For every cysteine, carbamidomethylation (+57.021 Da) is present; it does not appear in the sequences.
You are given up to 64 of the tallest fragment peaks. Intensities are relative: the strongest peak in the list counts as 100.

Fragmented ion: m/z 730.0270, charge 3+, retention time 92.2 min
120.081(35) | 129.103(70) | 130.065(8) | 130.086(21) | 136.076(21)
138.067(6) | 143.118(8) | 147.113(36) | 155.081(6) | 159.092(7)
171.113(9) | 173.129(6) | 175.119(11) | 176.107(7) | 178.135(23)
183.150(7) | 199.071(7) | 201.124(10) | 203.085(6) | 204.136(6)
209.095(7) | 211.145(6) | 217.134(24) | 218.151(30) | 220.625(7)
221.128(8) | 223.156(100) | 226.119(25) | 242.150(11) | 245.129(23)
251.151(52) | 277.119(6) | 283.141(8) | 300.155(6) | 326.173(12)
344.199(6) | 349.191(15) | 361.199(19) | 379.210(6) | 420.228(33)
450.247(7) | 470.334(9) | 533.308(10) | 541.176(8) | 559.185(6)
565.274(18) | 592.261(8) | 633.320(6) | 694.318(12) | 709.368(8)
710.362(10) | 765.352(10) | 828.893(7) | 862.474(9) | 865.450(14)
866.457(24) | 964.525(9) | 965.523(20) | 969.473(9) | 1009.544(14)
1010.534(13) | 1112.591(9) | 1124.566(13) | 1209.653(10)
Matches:
- HIQADEAGNKDFSELIAMAK, probability 0.99
Modifications: none
Monoisotopic mass: 2187.0630 Da
Matched intensity: 57%
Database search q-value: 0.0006
Measured neutral mass: 2187.059 Da
Peak annotations: 147.11 -> y1, 218.15 -> y2, 349.19 -> y3, 420.23 -> y4, 533.31 -> y5, 862.47 -> y8, 1009.54 -> y9, 1124.57 -> y10, 969.47 -> y18(2+), 251.15 -> b2, 379.21 -> b3, 450.25 -> b4, 565.27 -> b5, 283.14 -> b5(2+), 694.32 -> b6, 765.35 -> b7, 129.10 -> y1-H2O, 130.09 -> y1-NH3, 201.12 -> y2-NH3, 361.20 -> b3-H2O, 223.16 -> a2, 203.09 -> int. AM, 242.15 -> int. IQ, 120.08 -> imm(F)

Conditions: Sample details: organism: Clostridium kluyveri-dominated enrichment culture; material: cell pellet; medium: mineral medium. Proteins were subjected to digestion with trypsin. Peptides were fragmented with HCD and the spectra were recorded on Q Exactive.